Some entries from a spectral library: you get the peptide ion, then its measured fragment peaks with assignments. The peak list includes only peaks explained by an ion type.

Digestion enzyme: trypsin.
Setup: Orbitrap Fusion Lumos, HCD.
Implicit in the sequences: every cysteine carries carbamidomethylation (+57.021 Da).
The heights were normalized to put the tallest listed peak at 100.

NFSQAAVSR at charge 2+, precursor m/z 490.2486
120.080 15 imm(F)
175.118 5 y1
216.096 4 SQ internal
234.122 57 a2
245.091 7 b2-NH3
245.123 3 y2-NH3
262.117 17 b2
262.150 7 y2
287.133 3 SQA internal
307.173 3 y6-H2O++
331.138 4 b3-H2O
332.122 2 b3-NH3
344.190 2 y3-NH3
349.149 3 b3
358.170 4 SQAA internal
361.217 7 y3
415.227 1 y4-NH3
432.254 18 y4
486.263 1 y5-NH3
503.291 34 y5
613.337 2 y6-H2O
614.323 7 y6-NH3
631.348 29 y6
700.369 4 y7-H2O
701.355 5 y7-NH3
718.379 100 y7
865.447 4 y8
How sure: confident, 99%

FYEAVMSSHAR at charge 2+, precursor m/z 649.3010
120.080 21 imm(F)
136.075 28 imm(Y)
173.091 2 EA-CO internal
175.118 8 y1
183.076 2 EA-H2O internal
201.086 5 EA internal
246.155 3 y2
265.117 3 YE-CO internal
283.143 100 a2
293.112 12 YE internal
300.155 6 EAV internal
311.138 43 b2
344.662 3 y6++
364.148 14 YEA internal
383.214 3 y3
394.197 3 y7++
412.186 3 a3
429.714 4 y8++
440.180 21 b3
463.217 2 YEAV internal
470.245 10 y4
483.223 2 a4
485.230 7 y9-H2O++
494.234 5 y9++
511.217 19 b4
540.252 4 y5-NH3
557.277 43 y5
575.767 5 y10++
582.288 3 a5
610.284 2 b5
670.306 4 y6-H2O
671.297 3 y6-NH3
688.317 96 y6
770.358 3 y7-NH3
787.384 63 y7
841.400 3 y8-NH3
858.421 78 y8
969.453 10 y9-H2O
987.463 99 y9
1150.525 10 y10
How sure: confident, 99%

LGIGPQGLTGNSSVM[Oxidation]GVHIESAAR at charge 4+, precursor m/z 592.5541
171.112 9 b2
175.118 13 y1
226.117 16 PQ internal
273.118 8 TGN internal
283.138 22 GPQ internal
341.216 14 b4
392.207 34 y7++
404.223 35 y4
470.252 27 y9++
511.770 29 y10-CH4SO++
533.265 45 y5
543.769 72 y10++
554.290 9 PQGLTG internal
566.326 16 b6
595.353 14 a7
604.820 17 y12-CH4SO++
605.334 25 b7-H2O
623.348 34 b7
636.818 39 y12++
646.348 42 y6
648.336 13 y13-CH4SO++
671.329 8 y13-H2O++
680.334 41 y13++
708.436 7 a8
718.419 9 b8-H2O
728.844 9 y14-NH3++
733.866 10 y15-CH4SO++
736.431 12 b8
737.355 15 y14++
756.859 7 y15-H2O++
757.355 16 y15-NH3++
765.865 28 y15++
783.406 100 y7
807.384 7 y16-H2O++
807.879 19 y16-NH3++
816.389 16 y16++
882.474 11 y8
892.932 7 y18-NH3++
939.495 58 y9
1022.530 31 y10-CH4SO
1086.528 20 y10
How sure: confident, 99%

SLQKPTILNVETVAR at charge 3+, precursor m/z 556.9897
173.127 46 a2
175.117 17 y1
199.106 6 PT internal
201.122 15 b2
228.133 7 LN internal
229.128 7 y2-NH3
246.154 10 y2
294.179 10 PTI-H2O internal
312.189 10 PTI internal
329.179 8 b3
345.222 13 y3
440.284 12 KPTI internal
446.269 70 y4
539.316 7 b10-NH3++
551.317 7 precursor-NH3+++
575.311 100 y5
637.361 6 b6-H2O
655.372 17 b6
674.379 39 y6
740.460 6 a7
750.446 11 b7-H2O
768.456 49 b7
771.396 12 y7-NH3
788.421 65 y7
881.538 15 b8
884.479 6 y8-NH3
901.504 14 y8
995.582 18 b9
1212.687 20 y11
How sure: confident, 99%

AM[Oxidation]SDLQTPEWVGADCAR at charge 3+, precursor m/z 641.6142
159.091 26 imm(W)
175.118 8 y1
199.107 5 TP internal
219.079 4 b2
227.102 12 PE internal
228.133 3 VGA internal
328.149 2 TPE internal
406.185 15 y3
413.180 8 PEW internal
421.137 6 b4
506.225 2 a5
514.229 2 TPEW internal
516.211 2 b5-H2O
521.211 7 y4
534.221 6 b5
580.758 2 y10++
581.260 2 y10++ iso1
592.248 11 y5
598.280 2 b6-CH4SO
632.241 3 y6-NH3
649.269 100 y6
662.278 6 b6
699.328 2 b7-CH4SO
745.315 7 b7-H2O
748.337 32 y7
763.325 10 b7
934.415 20 y8
971.409 4 b9-H2O
989.418 8 b9
1045.450 2 y9-H2O
1063.457 6 y9
1160.509 13 y10
How sure: confident, 99%

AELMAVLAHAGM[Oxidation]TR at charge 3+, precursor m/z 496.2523
143.117 11 AV-CO internal
171.112 9 AV internal
173.091 96 a2
175.089 9 MA-CO internal
175.118 13 y1
201.086 100 b2
203.084 23 MA internal
209.102 9 AH internal
217.136 33 LM-CO internal
245.131 31 LM internal
284.196 24 AVL internal
302.152 34 MAV internal
312.663 14 y6-CH4SO++
314.170 24 b3
316.168 42 LMA internal
322.186 9 LAH internal
344.662 54 y6++
355.232 9 AVLA internal
380.181 30 y7++
404.724 14 y8-CH4SO++
415.236 15 LMAV internal
416.224 18 y4-CH4SO
436.722 39 y8++
454.258 11 y9-CH4SO++
480.221 32 y4
486.257 27 y9++
487.260 38 y5-CH4SO
489.776 21 y10-CH4SO++
521.774 53 y10++
551.258 61 y5
555.296 15 y11-CH4SO++
587.295 46 y11++
611.839 8 y12-CH4SO++
624.319 60 y6-CH4SO
643.836 21 y12++
688.316 72 y6
695.355 66 y7-CH4SO
759.353 68 y7
808.438 63 y8-CH4SO
872.435 48 y8
907.505 16 y9-CH4SO
971.504 11 y9
978.542 21 y10-CH4SO
1042.539 17 y10
How sure: confident, 99%